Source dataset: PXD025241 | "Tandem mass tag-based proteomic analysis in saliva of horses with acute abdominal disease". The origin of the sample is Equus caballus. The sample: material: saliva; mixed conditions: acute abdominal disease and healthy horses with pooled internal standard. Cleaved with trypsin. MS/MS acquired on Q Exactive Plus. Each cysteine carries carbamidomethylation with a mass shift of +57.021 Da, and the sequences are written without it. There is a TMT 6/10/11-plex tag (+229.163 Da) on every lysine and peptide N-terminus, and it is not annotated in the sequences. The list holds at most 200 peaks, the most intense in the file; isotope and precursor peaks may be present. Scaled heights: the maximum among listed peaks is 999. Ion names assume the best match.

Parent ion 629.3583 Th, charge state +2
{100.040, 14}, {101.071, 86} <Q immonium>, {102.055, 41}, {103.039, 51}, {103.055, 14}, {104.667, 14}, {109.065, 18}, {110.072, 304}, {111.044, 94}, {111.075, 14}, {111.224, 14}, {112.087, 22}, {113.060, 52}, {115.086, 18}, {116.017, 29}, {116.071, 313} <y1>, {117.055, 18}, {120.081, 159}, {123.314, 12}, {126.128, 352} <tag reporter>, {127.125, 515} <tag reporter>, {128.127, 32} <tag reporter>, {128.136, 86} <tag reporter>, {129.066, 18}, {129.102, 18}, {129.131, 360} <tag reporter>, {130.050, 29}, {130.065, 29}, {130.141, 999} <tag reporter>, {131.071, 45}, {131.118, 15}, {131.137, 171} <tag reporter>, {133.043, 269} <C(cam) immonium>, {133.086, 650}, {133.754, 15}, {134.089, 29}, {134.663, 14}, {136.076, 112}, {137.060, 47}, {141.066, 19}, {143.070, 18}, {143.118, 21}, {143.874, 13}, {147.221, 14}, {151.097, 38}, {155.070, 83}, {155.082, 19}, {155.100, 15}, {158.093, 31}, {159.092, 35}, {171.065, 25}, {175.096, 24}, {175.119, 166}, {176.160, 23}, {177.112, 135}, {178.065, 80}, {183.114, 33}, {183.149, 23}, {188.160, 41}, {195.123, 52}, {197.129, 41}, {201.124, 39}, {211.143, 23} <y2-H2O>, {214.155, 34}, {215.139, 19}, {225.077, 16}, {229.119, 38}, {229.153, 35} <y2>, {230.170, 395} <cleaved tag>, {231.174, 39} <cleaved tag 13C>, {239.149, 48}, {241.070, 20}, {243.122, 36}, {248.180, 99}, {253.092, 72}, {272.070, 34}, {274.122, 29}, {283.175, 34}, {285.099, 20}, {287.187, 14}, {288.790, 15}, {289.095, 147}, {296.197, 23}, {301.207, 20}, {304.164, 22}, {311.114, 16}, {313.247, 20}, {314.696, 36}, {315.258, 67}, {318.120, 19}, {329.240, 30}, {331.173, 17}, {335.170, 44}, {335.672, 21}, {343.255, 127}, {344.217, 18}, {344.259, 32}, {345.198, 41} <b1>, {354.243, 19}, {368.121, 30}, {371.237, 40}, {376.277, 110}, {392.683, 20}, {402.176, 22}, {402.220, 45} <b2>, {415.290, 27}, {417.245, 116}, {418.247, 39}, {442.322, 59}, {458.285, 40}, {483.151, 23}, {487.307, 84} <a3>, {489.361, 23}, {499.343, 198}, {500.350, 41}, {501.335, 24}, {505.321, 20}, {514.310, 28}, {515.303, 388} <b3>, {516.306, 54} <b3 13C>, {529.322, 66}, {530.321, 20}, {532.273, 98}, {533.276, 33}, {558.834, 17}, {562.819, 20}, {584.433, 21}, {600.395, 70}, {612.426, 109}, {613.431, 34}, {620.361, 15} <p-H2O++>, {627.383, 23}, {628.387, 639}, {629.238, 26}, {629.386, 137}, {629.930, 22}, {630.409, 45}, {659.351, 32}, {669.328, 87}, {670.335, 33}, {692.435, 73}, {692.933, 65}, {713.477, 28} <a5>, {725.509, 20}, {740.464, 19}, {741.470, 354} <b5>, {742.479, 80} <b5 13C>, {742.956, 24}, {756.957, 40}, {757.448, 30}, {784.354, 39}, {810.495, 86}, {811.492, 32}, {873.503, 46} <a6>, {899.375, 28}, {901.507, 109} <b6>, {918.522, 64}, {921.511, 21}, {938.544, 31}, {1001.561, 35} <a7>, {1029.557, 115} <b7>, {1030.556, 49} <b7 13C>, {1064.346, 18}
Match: DGILLCQIP [secure, 99%]
Modified residues: only the fixed ones | Share of listed intensity explained: 42% | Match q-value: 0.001 | Protein's organism: Equus caballus | Measured neutral mass: 1256.702 Da | Order not shown by the fragments: none